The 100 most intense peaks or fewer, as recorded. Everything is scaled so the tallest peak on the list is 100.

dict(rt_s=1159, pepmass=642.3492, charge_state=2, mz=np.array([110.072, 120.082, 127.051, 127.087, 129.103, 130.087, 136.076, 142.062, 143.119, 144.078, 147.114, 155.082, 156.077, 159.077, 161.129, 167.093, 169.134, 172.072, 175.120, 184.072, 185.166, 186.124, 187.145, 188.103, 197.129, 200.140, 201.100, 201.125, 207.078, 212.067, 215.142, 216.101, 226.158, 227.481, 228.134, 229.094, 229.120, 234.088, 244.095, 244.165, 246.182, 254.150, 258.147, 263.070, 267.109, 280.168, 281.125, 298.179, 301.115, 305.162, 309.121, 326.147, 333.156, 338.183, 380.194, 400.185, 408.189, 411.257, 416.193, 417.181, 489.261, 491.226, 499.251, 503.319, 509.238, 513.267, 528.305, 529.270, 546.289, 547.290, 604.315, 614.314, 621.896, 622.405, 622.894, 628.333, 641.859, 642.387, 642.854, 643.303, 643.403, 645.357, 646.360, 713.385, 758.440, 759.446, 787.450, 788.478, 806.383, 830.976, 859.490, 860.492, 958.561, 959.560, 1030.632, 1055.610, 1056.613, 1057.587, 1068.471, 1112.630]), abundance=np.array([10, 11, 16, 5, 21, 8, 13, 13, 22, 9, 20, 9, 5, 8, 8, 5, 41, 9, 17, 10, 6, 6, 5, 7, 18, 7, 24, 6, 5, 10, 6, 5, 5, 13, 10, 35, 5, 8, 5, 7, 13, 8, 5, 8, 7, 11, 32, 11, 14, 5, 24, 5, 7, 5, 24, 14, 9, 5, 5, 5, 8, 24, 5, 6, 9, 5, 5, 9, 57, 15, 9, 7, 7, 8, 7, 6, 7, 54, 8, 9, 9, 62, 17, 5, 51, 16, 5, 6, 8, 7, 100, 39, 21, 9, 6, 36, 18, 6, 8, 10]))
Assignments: y1 +K at 147.114 | y2 +V at 246.182 | y5 +GNE at 546.289 | y6 +V at 645.357 | y7 +L at 758.440 | y8 +T at 859.490 | y9 +V at 958.561 | y10 +P at 1055.610 | y10^2 at 528.305 | y11 +G at 1112.630 | b1 +[Carbamidomethyl]-N at 172.072 | b2 +G at 229.094 | b3 +P at 326.147 | y1-18 at 129.103 | y1-17 at 130.087 | y6-17 at 628.333 | b2-17 at 212.067 | b3-17 at 309.121 | b4-17 at 408.189 | b5-17 at 509.238 | a1 at 144.078 | a2 at 201.100 | internal GP-28 at 127.087 | internal GP at 155.082 | internal PV-28 at 169.134 | internal TL-28 at 187.145 | internal PV at 197.129 | internal VT at 201.125 | internal TL at 215.142 | internal EV at 229.120 | internal NE at 244.095 | internal GPV at 254.150 | internal PVT-18 at 280.168 | internal PVT at 298.179 | internal GNE at 301.115 | internal VGNE at 400.185 | y5 13C at 547.290 | y6 13C at 646.360 | y7 13C at 759.446 | y8 13C at 860.492 | y9 13C at 959.560 | y10 13C at 1056.613
Likeliest peptide: [Carbamidomethyl]-NGPVTLVGNEVK (confidence 0.75)

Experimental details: The proteins were cleaved with trypsin. Instrument: Q Exactive HF, HCD.